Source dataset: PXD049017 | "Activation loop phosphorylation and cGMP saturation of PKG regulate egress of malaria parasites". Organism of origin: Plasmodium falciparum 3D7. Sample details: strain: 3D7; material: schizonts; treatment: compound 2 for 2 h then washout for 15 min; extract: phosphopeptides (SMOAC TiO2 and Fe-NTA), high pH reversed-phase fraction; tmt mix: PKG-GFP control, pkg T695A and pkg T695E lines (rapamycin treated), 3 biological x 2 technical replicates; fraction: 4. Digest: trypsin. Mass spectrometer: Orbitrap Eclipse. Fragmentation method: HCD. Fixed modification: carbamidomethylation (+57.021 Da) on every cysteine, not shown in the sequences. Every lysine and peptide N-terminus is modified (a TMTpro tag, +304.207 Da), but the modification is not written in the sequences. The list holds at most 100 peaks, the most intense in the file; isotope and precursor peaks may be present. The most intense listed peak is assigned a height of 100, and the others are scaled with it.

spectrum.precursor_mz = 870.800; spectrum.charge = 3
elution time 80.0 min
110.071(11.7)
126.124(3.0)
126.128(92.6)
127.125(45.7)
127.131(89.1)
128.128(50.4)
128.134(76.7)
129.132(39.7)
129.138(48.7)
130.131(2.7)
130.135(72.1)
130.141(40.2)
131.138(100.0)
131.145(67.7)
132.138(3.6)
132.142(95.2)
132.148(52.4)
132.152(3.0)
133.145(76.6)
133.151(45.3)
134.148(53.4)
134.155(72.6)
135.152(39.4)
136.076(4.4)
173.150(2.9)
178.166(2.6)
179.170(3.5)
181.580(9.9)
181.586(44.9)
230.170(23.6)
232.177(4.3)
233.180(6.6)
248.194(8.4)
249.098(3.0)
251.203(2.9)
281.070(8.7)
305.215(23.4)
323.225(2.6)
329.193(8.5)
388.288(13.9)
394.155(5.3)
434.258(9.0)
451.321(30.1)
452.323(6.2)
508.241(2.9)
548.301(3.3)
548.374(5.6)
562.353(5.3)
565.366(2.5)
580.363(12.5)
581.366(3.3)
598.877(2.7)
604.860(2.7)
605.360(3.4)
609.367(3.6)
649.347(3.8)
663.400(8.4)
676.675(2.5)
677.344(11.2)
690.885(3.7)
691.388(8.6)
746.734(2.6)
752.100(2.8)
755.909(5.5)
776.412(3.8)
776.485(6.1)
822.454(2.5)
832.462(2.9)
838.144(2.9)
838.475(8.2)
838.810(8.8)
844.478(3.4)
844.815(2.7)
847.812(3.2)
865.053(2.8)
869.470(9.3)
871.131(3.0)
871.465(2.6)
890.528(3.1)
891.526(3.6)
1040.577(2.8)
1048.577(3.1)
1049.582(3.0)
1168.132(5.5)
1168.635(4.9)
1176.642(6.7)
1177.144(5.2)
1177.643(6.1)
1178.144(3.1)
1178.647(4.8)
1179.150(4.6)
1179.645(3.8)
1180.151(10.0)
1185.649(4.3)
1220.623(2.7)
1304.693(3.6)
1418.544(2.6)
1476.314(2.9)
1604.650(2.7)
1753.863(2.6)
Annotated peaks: 126.124 reporter ion, 126.128 reporter ion, 127.125 reporter ion, 127.131 reporter ion, 128.128 reporter ion, 128.134 reporter ion, 129.132 reporter ion, 129.138 reporter ion, 130.131 reporter ion, 130.135 reporter ion, 130.141 reporter ion, 131.138 reporter ion, 131.145 reporter ion, 132.138 reporter ion, 132.142 reporter ion, 132.148 reporter ion, 132.152 reporter ion, 133.145 reporter ion, 133.151 reporter ion, 134.148 reporter ion, 134.155 reporter ion, 135.152 reporter ion, 305.215 whole tag, 434.258 b_1, 451.321 y_1, 452.323 y_1 isotope, 548.301 b_2, 562.353 y_2-H2O, 580.363 y_2, 581.366 y_2 isotope, 604.860 b_5++, 605.360 KGD internal, 649.347 a_3, 663.400 y_3-H3PO4, 677.344 b_3, 690.885 b_7++, 776.412 b_4, 776.485 y_4-H3PO4, 838.144 parent-H3PO4+++, 838.475 parent-H3PO4+++ isotope, 838.810 parent-H3PO4+++ 2nd isotope, 890.528 y_5-H3PO4, 1304.693 y_9-H3PO4
Hits:
#1 ENEVKGDELNLT(ph)EK (99%)
Mods: phosphorylation on T12; Share of listed intensity explained: 80%; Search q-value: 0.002; From protein: Transcriptional coactivator ADA2 (PF3D7_1014600, Q8IJP9); Position in protein: 2161-2174; Protein's organism: Plasmodium falciparum; Order taken from the database: G6-D7, E8-T12